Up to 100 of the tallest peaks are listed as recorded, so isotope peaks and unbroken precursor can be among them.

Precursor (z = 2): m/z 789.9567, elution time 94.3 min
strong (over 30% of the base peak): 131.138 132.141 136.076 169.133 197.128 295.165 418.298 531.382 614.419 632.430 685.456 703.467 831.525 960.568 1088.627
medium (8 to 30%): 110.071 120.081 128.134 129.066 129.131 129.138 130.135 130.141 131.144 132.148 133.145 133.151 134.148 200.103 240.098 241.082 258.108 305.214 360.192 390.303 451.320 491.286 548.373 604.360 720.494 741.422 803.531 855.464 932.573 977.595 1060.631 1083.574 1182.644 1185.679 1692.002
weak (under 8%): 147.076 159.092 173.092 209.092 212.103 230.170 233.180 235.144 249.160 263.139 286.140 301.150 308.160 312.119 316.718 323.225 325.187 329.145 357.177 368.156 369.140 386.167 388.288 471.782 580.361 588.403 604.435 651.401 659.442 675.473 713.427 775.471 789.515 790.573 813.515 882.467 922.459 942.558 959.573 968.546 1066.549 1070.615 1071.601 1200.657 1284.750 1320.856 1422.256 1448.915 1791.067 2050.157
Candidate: (+304.21)-LLTAQEQPVYI (prob. 0.99)
Matched intensity: 81%
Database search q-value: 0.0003
From protein: Amyloid-beta A4 precursor protein-binding family A member 1 (Apba1, O35430)
Organism: Rattus norvegicus
Order not shown by the fragments: Y10-I11
Assigned peaks: 295.165 y(2) | 491.286 y(4) | 418.298 b(1) | 531.382 b(2) | 632.430 b(3) | 703.467 b(4) | 831.525 b(5) | 960.568 b(6) | 1088.627 b(7) | 1185.679 b(8) | 1284.750 b(9) | 614.419 b(3)-H2O | 685.456 b(4)-H2O | 813.515 b(5)-H2O | 942.558 b(6)-H2O | 1070.615 b(7)-H2O | 1071.601 b(7)-NH3 | 390.303 a(1) | 604.435 a(3) | 675.473 a(4) | 803.531 a(5) | 932.573 a(6) | 1060.631 a(7) | 169.133 int. PV-CO | 173.092 int. TA | 197.128 int. PV | 200.103 int. AQ | 235.144 int. VY-CO | 240.098 int. QE-H2O | 258.108 int. QE | 263.139 int. VY | 301.150 int. TAQ | 325.187 int. QPV | 329.145 int. AQE | 360.192 int. PVY | 368.156 int. QEQ-H2O | 386.167 int. QEQ | 136.076 imm(Y) | 305.214 cleaved tag | 128.134 reporter ion | 129.131 reporter ion | 129.138 reporter ion | 130.135 reporter ion | 130.141 reporter ion | 131.138 reporter ion | 131.144 reporter ion | 132.141 reporter ion | 132.148 reporter ion | 133.145 reporter ion | 133.151 reporter ion | 134.148 reporter ion

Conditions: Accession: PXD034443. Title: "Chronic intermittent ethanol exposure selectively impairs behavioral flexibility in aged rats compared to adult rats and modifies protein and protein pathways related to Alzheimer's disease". The sample was sourced from Rattus norvegicus. Sample conditions: material: hippocampus; time: aged (70 weeks old at start); tmt mix: ethanol gavage and water gavage rats; fraction: 17. Enzyme: trypsin. These spectra were measured on Q Exactive HF.